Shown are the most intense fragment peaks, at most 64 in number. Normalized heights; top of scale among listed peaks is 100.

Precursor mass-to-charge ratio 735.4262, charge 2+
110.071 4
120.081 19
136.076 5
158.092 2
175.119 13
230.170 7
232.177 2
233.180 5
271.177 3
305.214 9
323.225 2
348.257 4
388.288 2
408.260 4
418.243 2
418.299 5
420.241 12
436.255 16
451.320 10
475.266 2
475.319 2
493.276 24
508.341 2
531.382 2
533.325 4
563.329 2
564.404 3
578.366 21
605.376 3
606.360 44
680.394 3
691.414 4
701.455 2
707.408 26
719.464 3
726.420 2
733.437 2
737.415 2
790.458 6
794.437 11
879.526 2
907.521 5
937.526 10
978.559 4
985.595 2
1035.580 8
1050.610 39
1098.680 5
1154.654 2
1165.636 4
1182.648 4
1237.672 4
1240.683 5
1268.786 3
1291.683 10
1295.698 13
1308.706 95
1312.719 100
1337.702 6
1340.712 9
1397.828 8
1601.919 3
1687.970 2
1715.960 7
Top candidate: [TMTpro]-DIFGGLAGFLR
Chance of being right: 99%
Modified residues: a TMTpro tag on the N-terminus | Formula: C63[13C]7H109N15[15N]2O17 | Error: +1.1 ppm | Matched intensity: 26% | Bonds covered: 10 of 10 | Source protein: Large neutral amino acids transporter small subunit 2 (Slc7a8, Q9WVR6) | Location: 113-123 | Measured neutral mass: 1468.838 Da
What each peak is:
110.071 4 unknown
120.081 19 immonium F
136.076 5 unknown
158.092 2 y1-NH3
175.119 13 y1
230.170 7 unknown
232.177 2 unknown
233.180 5 unknown
271.177 3 y2-NH3
305.214 9 tag ion
323.225 2 unknown
348.257 4 unknown
388.288 2 unknown
408.260 4 unknown
418.243 2 y3-NH3
418.299 5 unknown
420.241 12 b1
436.255 16 unknown
451.320 10 unknown
475.266 2 y4-NH3
475.319 2 unknown
493.276 24 unknown
508.341 2 unknown
531.382 2 unknown
533.325 4 b2
563.329 2 y5
564.404 3 unknown
578.366 21 unknown
605.376 3 unknown
606.360 44 unknown
680.394 3 b3
691.414 4 unknown
701.455 2 unknown
707.408 26 unknown
719.464 3 unknown
726.420 2 parent-H2O++
733.437 2 y7
737.415 2 b4
790.458 6 y8
794.437 11 b5
879.526 2 a6
907.521 5 b6
937.526 10 y9
978.559 4 b7
985.595 2 unknown
1035.580 8 b8
1050.610 39 y10
1098.680 5 unknown
1154.654 2 a9
1165.636 4 unknown
1182.648 4 b9
1237.672 4 unknown
1240.683 5 unknown
1268.786 3 unknown
1291.683 10 unknown
1295.698 13 unknown
1308.706 95 unknown
1312.719 100 unknown
1337.702 6 unknown
1340.712 9 unknown
1397.828 8 unknown
1601.919 3 unknown
1687.970 2 unknown
1715.960 7 unknown

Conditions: Species of origin: Rattus norvegicus. Sample conditions: material: hippocampus; time: aged (70 weeks old at start); tmt mix: ethanol gavage and water gavage rats; fraction: 22. Enzymatic digestion was performed using trypsin. Source instrument: Q Exactive HF.